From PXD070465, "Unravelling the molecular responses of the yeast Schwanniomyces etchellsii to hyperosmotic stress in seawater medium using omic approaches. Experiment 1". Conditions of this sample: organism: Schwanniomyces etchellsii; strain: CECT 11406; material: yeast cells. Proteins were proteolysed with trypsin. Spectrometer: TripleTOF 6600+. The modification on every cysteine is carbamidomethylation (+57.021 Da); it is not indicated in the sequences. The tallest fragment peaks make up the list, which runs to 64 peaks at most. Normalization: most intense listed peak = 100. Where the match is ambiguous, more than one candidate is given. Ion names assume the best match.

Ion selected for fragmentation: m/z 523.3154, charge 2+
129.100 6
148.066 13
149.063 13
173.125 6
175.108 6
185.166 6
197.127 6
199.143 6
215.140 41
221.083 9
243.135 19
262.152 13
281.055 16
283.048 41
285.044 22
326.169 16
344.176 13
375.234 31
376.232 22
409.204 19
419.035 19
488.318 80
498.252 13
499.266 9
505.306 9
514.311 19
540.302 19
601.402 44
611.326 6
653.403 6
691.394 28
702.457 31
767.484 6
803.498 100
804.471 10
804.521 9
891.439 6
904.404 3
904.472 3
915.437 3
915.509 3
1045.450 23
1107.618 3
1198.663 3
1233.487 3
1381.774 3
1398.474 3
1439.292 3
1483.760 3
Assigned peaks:
* 215.140 = a2
* 243.135 = b2
* 262.152 = y2
* 326.169 = b3-H2O
* 344.176 = b3
* 375.234 = y3
* 488.318 = y4
* 514.311 = precursor-H2O++
* 540.302 = b5-H2O
* 601.402 = y5
* 702.457 = y6
* 803.498 = y7
What it could be:
1) ELTTLILSR: 0.99
Modified residues: none
Theoretical neutral mass: 1044.6179 Da
Mass error: -1.6 ppm
Share of listed intensity explained: 53%
Bonds covered: 6 of 8
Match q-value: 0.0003